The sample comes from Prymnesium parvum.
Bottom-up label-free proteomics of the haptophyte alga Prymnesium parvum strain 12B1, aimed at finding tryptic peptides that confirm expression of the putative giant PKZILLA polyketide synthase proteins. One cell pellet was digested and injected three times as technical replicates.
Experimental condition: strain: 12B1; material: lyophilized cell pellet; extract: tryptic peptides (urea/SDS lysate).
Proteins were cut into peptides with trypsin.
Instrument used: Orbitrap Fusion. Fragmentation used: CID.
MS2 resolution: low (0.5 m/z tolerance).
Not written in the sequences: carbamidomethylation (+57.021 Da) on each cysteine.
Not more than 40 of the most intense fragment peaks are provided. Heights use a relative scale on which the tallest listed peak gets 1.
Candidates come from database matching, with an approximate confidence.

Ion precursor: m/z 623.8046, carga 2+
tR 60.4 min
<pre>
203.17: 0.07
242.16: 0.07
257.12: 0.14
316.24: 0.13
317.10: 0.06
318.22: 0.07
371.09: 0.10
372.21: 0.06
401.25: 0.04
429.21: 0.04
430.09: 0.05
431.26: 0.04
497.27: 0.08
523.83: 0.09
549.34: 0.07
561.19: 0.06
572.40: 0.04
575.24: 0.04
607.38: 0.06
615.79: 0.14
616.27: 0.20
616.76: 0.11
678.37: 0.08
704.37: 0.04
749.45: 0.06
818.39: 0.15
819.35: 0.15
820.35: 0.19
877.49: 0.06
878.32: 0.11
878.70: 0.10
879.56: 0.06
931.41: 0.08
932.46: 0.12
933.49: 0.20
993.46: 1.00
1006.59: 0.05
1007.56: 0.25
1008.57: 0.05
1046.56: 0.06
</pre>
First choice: MAIIDENGVER
Certainty: probable
Modified residues: none; Precursor error: -6.2 ppm; Intensity explained: 14%; Cleavages seen: 3 of 10; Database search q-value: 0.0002; Protein match: Proteasome subunit beta (AB1Y20_019034, A0AB34JTU4); Protein's organism: Prymnesium parvum
Fragment matches: b2+ = 203.17 | b3+ = 316.24 | a4+ = 401.25 | b4+ = 429.21 | prec-NH3++ = 615.79 | y7+ = 818.39 | y8+ = 931.41